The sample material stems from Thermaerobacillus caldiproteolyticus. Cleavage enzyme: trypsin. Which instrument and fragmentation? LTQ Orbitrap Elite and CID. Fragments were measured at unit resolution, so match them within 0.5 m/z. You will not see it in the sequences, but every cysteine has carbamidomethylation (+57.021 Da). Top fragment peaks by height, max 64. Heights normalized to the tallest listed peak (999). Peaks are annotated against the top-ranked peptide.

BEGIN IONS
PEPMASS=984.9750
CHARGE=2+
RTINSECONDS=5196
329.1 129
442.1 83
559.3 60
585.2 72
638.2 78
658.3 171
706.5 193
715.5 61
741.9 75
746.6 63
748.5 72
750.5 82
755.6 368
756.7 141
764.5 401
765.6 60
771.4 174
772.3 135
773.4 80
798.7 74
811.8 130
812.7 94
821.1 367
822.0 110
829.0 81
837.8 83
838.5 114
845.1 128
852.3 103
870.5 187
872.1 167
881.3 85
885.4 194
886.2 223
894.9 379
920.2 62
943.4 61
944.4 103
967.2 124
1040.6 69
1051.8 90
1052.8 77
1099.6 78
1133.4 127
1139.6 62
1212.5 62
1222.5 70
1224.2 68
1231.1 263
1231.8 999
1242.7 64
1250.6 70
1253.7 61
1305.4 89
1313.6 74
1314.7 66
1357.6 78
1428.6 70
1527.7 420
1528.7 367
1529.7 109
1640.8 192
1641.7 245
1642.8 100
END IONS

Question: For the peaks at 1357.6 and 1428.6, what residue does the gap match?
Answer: For a gap of 71.0, the match is alanine (A), with residue mass 71.0.

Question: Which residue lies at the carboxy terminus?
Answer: Y, tyrosine.

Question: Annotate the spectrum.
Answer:
329.1,y2
442.1,y3
1099.6,y9
1212.5,y10
1313.6,y11
585.2,b6
870.5,b9
1242.7,b12
1357.6,b13
1428.6,b14
1527.7,b15
764.5,b15²⁺
1640.8,b16
821.1,b16²⁺
838.5,y7-H2O
638.2,b7-H2O
852.3,b9-H2O
755.6,b15-H2O²⁺
1314.7,y11 iso1
1528.7,b15 iso1

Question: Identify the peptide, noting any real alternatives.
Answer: EDGSPVATIKDEDAVIFY
Assignment confidence: 99%
Lower-ranked matches: none

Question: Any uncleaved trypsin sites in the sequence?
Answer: 1, on the C-terminal side of K10.

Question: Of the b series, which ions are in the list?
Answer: b6, b9, b12, b13, b14, b15 and b16.

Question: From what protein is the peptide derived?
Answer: 2,3-bisphosphoglycerate-independent phosphoglycerate mutase (gpmI, A0A7W0C0R1), residues 241 to 258.